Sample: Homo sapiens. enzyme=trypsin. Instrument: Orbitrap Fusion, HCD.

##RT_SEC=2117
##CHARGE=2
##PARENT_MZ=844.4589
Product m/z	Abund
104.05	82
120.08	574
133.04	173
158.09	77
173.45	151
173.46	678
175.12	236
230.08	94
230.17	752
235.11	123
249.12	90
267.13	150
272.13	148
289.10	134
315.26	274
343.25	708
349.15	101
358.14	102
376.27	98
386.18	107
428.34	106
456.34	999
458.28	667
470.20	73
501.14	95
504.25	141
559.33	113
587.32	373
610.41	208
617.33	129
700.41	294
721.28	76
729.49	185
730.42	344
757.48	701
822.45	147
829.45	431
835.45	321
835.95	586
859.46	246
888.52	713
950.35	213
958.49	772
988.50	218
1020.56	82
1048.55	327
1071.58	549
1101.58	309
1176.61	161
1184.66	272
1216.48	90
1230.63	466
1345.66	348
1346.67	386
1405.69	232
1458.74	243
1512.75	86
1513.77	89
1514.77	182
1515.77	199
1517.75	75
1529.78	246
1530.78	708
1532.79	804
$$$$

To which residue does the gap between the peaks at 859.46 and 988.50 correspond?
Between the peaks lies a gap of 129.04, matching glutamate (E), for which the residue mass is 129.04.

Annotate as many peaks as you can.
y(1)-NH3+ (158.09) | y(1)+ (175.12) | whole tag (230.17) | y(2)-NH3+ (272.13) | a(1)+ (315.26) | b(1)+ (343.25) | y(3)-NH3+ (386.18) | b(2)+ (458.28) | y(4)+ (504.25) | a(3)+ (559.33) | b(3)+ (587.32) | b(4)+ (700.41) | y(6)+ (730.42) | b(5)+ (829.45) | precursor-H2O++ (835.45) | precursor-NH3++ (835.95) | y(7)+ (859.46) | b(6)+ (958.49) | y(8)+ (988.50) | b(7)+ (1071.58) | y(9)+ (1101.58) | b(8)+ (1184.66) | y(10)+ (1230.63) | y(11)+ (1345.66) | y(11)+ 13C (1346.67)

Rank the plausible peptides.
#1 [TMT6plex]-LDELEELLTNNR, 0.99

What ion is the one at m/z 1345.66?
m/z 1345.66: y(11)+, the last 11 residues (DELEELLTNNR), charge 1+.